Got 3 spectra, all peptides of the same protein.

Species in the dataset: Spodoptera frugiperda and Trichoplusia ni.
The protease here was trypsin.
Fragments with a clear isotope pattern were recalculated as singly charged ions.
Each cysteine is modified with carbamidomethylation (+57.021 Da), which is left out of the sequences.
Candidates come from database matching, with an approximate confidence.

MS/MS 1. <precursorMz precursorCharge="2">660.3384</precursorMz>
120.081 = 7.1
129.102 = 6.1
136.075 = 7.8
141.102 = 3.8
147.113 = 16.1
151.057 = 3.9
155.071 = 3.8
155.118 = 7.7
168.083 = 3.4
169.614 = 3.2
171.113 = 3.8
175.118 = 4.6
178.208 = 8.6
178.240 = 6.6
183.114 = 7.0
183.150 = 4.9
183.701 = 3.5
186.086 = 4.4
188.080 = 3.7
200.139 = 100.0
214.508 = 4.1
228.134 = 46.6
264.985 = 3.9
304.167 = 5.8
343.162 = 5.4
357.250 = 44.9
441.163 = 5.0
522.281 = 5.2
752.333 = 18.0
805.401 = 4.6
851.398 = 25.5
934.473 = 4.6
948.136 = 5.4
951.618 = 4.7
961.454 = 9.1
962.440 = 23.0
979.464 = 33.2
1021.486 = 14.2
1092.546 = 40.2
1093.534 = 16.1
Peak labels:
* 147.113 = y1 +K
* 522.281 = y4 +MML
* 752.333 = y6 +DD
* 851.398 = y7 +V
* 979.464 = y8 +Q
* 1092.546 = y9 +I
* 228.134 = b2 +NI
* 129.102 = y1-H2O
* 961.454 = y8-H2O
* 962.440 = y8-NH3
* 200.139 = a2
* 343.162 = int. QVD
Leading candidate: NIIQVDDMMLK 99%

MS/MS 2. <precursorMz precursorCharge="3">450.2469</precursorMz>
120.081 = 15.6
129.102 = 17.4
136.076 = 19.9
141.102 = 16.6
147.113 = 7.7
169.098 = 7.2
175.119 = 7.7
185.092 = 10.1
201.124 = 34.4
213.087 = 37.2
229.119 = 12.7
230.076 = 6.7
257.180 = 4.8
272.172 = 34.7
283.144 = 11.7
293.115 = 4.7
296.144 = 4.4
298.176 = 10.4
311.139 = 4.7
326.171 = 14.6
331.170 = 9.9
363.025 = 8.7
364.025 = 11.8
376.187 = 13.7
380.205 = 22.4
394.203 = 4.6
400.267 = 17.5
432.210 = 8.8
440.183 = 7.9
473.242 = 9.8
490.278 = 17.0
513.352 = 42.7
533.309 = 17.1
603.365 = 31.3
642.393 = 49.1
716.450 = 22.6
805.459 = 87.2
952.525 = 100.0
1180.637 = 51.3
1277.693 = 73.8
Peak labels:
* 175.119 = y1 +R
* 272.172 = y2 +P
* 400.267 = y3 +K
* 513.352 = y4 +L
* 257.180 = y4^2+
* 642.393 = y5 +E
* 805.459 = y6 +Y
* 952.525 = y7 +F
* 533.309 = y8^2+ +I
* 1180.637 = y9 +D
* 1277.693 = y10 +P
* 169.098 = b2 +AP
* 141.102 = a2
* 185.092 = int. PD-CO
* 201.124 = int. DI-CO
* 213.087 = int. PD
* 229.119 = int. DI
* 283.144 = int. FY-CO
* 293.115 = int. YE
* 311.139 = int. FY
* 326.171 = int. PDI
* 376.187 = int. DIF
* 440.183 = int. FYE
* 473.242 = int. PDIF
* 120.081 = Imm-F
* 136.076 = Imm-Y
Leading candidate: APDIFYELKPR 99%

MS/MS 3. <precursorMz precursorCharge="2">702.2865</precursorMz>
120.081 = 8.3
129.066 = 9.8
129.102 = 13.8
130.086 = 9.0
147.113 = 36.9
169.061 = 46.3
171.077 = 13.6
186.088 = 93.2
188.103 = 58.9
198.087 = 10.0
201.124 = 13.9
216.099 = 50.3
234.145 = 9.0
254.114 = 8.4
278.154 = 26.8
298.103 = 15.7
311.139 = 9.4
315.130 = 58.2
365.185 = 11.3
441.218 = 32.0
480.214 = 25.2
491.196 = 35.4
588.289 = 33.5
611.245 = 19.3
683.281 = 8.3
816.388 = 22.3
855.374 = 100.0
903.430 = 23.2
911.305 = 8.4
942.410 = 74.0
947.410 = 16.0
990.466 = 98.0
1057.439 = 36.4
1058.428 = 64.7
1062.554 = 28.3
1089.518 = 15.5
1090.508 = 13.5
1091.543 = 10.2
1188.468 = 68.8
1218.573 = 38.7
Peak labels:
* 147.113 = y1 +K
* 234.145 = y2 +S
* 365.185 = y3 +M
* 480.214 = y4 +D
* 611.245 = y5 +M
* 855.374 = y7 +PF
* 942.410 = y8 +S
* 1057.439 = y9 +D
* 1188.468 = y10 +M
* 216.099 = b2 +NT
* 129.102 = y1-H2O
* 130.086 = y1-NH3
* 198.087 = b2-H2O
* 188.103 = a2
* 491.196 = int. PFMD
* 120.081 = Imm-F
Leading candidate: NTMDSPFMDMSK 99%

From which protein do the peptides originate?
unspecific monooxygenase (LOC113492981, A0A7E5VE30, Trichoplusia ni).

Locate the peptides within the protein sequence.
NIIQVDDMMLK (29-39), NTMDSPFMDMSK (187-198), APDIFYELKPR (477-487).

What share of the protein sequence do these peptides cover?
Covered residues: 34/489 (7%).